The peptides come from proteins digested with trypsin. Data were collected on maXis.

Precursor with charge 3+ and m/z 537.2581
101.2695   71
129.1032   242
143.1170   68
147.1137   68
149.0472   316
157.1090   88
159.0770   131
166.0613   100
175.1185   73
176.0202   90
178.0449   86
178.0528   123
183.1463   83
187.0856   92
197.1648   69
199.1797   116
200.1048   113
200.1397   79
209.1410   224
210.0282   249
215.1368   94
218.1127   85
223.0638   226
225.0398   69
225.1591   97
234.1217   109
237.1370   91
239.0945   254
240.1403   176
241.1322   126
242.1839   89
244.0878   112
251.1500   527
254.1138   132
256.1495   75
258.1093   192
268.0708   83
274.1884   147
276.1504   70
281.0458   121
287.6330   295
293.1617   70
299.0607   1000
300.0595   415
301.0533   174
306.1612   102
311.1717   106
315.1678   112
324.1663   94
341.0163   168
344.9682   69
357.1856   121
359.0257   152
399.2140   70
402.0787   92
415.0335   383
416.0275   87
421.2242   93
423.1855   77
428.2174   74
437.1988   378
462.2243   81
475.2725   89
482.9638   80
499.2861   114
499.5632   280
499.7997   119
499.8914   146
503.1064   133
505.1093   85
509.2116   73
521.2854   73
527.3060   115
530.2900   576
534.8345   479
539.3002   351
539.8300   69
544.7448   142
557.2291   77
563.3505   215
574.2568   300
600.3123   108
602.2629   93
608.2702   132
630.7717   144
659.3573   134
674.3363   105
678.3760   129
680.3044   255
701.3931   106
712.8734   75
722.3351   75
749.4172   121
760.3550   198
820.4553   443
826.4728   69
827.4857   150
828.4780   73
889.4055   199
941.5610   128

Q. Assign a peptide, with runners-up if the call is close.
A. IHVGDAQESVHMMR - firm

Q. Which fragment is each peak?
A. 157.1090 is y1-H2O, 175.1185 is y1, 251.1500 is b2, 287.6330 is y4++, 306.1612 is y2, 437.1988 is y3, 499.5632 is y13+++, 544.7448 is y9++, 557.2291 is y4-NH3, 574.2568 is y4, 602.2629 is y10++, 630.7717 is y11++, 680.3044 is y12++, 760.3550 is y6, 889.4055 is y7